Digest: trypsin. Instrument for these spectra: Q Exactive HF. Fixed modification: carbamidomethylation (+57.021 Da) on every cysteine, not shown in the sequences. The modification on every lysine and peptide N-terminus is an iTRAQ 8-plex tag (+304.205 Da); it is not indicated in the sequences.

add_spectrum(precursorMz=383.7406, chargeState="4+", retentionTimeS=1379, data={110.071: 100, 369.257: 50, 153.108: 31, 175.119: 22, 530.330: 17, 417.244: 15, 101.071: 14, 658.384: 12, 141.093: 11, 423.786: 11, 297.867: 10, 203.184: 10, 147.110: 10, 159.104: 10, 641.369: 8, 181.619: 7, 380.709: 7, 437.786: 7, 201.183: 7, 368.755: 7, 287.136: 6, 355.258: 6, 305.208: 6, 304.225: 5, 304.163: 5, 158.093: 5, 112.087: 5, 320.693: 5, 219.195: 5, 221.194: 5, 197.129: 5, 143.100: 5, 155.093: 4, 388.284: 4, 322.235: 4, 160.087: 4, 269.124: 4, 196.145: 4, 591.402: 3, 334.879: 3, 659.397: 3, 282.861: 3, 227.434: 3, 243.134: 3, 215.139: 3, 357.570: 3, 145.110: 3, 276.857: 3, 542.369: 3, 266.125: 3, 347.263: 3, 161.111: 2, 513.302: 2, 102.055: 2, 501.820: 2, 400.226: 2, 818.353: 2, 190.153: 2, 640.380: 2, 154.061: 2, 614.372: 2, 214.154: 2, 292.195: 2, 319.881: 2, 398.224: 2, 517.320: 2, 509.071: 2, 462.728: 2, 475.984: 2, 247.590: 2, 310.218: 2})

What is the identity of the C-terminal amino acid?
R (arginine).

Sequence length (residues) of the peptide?
Its length is 7 residues.

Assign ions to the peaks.
110.071 is imm. H, 369.257 is b1++, 175.119 is y1, 530.330 is y4, 417.244 is y3, 101.071 is imm. Q, 658.384 is y5, 641.369 is y5-NH3, 437.786 is b2++, 287.136 is y2-NH3, 304.163 is y2, 158.093 is y1-NH3, 112.087 is imm. R-NH3, 320.693 is y5-H2O++, 334.879 is b3+++, 243.134 is LE internal, 215.139 is LE-CO internal, 266.125 is HQ internal, 513.302 is y4-NH3, 102.055 is imm. E, 501.820 is b3++, 400.226 is y3-NH3, 640.380 is y5-H2O, 292.195 is b2+++, 398.224 is y6++

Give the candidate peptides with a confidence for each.
KHQLLER [0.99]

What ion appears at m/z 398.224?
m/z: 398.224 | Ion: y6++ | Description: the last 6 residues (HQLLER), charge 2+

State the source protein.
Spectrin alpha chain, erythrocytic 1 (SPTA1, A0A452E834), residues 1648 to 1654 (other genes whose proteins hold it: 4).